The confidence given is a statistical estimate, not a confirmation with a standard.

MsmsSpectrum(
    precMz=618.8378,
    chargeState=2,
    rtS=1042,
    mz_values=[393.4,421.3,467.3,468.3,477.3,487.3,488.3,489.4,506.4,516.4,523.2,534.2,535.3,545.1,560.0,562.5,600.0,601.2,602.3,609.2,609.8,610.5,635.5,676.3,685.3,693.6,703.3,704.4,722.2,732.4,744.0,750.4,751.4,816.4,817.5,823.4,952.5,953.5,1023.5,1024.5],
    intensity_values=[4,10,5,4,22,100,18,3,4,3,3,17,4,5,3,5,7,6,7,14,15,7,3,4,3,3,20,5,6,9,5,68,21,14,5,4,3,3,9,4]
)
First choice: LGLHLTDPSQR
Est. probability: 0.99
Chemical formula: C53H89N17O17; Share of listed intensity explained: 76%; Bond coverage: 6 of 10; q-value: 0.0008; Measured neutral mass: 1235.661 Da; Residues whose order the peaks leave open: G2-L3, P8-R11
Labelled peaks:
- b4, 421.3
- y8++, 477.3
- y4, 487.3
- y4 M+1, 488.3
- b5-H2O, 516.4
- b5 or y9++, 534.2
- y10++, 562.5
- y5, 602.3
- precursor-H2O++, 609.8
- b6, 635.5
- y6-H2O, 685.3
- y6, 703.3
- y6 M+1, 704.4
- b7-H2O, 732.4
- b7, 750.4
- b7 M+1, 751.4
- y7, 816.4
- y7 M+1, 817.5

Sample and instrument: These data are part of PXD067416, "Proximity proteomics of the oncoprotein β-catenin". The sample was obtained from Homo sapiens. Recorded for this sample: strain: HEK293T; material: cells, streptavidin pull-down of biotinylated proteins; genotype: BioID-CTNNB1 fusion, transient; treatment: biotin; dose: 50 µM biotin; time: 18 h biotin labelling; medium: DMEM with 10% fetal bovine serum. Peptides were generated by digestion with trypsin. Which instrument and fragmentation? LTQ Orbitrap Velos and CID. Expect fragment mass errors of up to 0.5 m/z.